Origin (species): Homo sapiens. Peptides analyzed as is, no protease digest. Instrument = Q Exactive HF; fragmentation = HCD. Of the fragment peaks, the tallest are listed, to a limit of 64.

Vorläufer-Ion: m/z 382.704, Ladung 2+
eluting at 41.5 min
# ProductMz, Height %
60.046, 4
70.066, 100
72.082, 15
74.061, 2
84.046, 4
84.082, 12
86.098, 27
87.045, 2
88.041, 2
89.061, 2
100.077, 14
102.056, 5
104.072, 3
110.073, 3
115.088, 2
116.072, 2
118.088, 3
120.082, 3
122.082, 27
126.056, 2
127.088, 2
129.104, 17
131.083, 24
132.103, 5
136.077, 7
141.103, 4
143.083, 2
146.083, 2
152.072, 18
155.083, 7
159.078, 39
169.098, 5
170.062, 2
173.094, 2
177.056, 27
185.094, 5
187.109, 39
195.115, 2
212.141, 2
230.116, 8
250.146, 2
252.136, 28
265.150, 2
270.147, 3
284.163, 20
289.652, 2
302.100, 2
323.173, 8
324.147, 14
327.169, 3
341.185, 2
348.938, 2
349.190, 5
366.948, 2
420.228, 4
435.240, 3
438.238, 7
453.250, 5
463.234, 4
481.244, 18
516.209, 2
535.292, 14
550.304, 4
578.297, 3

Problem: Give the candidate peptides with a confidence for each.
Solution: SAAPPGPPA (99%)

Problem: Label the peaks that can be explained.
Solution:
60.05: a1
70.07: Imm-P
115.09: AA-CO internal
127.09: PG-CO internal
131.08: a2
143.08: AA internal
155.08: PG internal
159.08: b2
169.10: y2-H2O
187.11: y2
195.12: PP internal
230.12: b3
252.14: PPG internal
284.16: y3
323.17: y4-H2O
327.17: b4
341.19: y4
349.19: PPGP internal
438.24: y5
453.25: a6
463.23: b6-H2O
481.24: b6
535.29: y6
550.30: a7
578.30: b7